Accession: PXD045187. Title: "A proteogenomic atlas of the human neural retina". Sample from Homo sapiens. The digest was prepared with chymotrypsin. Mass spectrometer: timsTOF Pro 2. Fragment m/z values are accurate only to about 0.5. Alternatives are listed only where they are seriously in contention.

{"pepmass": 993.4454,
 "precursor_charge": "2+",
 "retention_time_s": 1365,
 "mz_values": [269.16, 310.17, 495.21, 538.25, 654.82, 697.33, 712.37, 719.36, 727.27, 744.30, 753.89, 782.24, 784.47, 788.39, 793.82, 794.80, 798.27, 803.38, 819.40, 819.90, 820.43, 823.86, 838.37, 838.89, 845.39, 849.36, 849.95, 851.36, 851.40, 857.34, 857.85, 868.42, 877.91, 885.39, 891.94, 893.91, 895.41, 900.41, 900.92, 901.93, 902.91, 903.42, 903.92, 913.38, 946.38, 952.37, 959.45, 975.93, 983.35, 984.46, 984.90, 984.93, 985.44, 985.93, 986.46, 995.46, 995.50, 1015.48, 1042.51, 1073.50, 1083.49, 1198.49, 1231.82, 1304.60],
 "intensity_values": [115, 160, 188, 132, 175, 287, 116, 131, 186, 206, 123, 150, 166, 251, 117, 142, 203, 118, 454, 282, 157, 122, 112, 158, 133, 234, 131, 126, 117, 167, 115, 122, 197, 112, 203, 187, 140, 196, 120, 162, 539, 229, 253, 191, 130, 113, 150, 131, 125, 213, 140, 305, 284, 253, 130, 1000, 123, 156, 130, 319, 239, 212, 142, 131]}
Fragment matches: 902.91: b17^2, 1073.50: b11, 984.93: parent-H2O^2, 697.33: y5, 788.39: b8, 1083.49: y9, 903.42: b9, 1198.49: y10, 900.41: y16^2, 913.38: y7, 310.17: y2, 895.41: y7-H2O, 849.95: y15^2, 885.39: b9-H2O
Peptide candidates:
  GETTTQGLDGLSERC(cam)AQY	confident, 99%
Modifications: carbamidomethylation on C15 | Formula: C80H128N24O33S | Error: -1.7 ppm | Intensity explained: 27% | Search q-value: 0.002 | Observed mass: 1984.876 Da | Termini: one end was not made by the enzyme